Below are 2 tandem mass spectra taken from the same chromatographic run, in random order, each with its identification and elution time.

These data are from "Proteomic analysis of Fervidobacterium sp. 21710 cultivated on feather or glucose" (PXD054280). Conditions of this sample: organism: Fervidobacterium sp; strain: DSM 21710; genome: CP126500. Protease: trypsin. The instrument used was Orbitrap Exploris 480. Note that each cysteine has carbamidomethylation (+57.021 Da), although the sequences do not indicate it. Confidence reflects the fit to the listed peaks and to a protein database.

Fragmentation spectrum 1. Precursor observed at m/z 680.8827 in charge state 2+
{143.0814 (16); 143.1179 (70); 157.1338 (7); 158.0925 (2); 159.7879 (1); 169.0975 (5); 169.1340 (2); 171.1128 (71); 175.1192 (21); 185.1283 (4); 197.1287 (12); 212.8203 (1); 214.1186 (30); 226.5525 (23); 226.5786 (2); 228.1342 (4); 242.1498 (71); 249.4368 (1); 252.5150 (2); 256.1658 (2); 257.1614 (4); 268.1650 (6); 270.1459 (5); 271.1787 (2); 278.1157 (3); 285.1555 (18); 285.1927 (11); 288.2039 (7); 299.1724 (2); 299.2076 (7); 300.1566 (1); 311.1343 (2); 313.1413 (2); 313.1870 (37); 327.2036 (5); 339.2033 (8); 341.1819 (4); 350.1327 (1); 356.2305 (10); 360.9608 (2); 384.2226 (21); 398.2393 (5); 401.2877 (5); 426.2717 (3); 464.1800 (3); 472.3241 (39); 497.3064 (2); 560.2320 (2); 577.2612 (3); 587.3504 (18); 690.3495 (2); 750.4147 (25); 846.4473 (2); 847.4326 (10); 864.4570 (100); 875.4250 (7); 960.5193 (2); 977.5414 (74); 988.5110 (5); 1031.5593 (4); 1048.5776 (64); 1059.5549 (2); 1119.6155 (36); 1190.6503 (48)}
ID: AVAAAINYDALIR, probability 99%
Ions assigned: {"864.4570": "y7", "977.5414": "y8", "242.1498": "b3", "171.1128": "b2", "143.1179": "a2", "1048.5776": "y9", "1190.6503": "y11", "472.3241": "y4", "313.1870": "b4", "1119.6155": "y10", "214.1186": "int(AAA)", "750.4147": "y6", "384.2226": "b5", "175.1192": "y1", "587.3504": "y5", "143.0814": "int(AA)", "285.1927": "a4", "847.4326": "y7-NH3", "356.2305": "a5", "157.1338": "int(AI-CO)", "288.2039": "y2", "327.2036": "int(AAAI)", "401.2877": "y3", "185.1283": "int(AI)", "1031.5593": "y9-NH3", "228.1342": "int(IN)", "278.1157": "int(NY)", "464.1800": "int(NYDA)", "256.1658": "int(AAI)", "497.3064": "b6", "271.1787": "y2-NH3", "158.0925": "y1-NH3", "846.4473": "y7-H2O", "960.5193": "y8-NH3", "299.1724": "int(AIN)", "350.1327": "int(YDA)", "300.1566": "int(DAL)"}
RT: 70.9 min

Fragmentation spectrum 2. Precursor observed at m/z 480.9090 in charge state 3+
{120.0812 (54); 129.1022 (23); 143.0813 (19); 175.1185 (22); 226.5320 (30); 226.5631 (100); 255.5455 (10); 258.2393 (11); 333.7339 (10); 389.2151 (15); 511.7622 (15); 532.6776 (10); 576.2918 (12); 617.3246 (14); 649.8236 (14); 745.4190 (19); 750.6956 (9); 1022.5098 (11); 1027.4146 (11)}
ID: AAFENYKLDVDR, probability 99%
Ions assigned: {"120.0812": "immonium F", "175.1185": "y1", "143.0813": "b2", "745.4190": "y6", "511.7622": "y8++", "389.2151": "y3", "649.8236": "y10++", "617.3246": "y5", "576.2918": "b10++", "1022.5098": "y8"}
RT: 46.7 min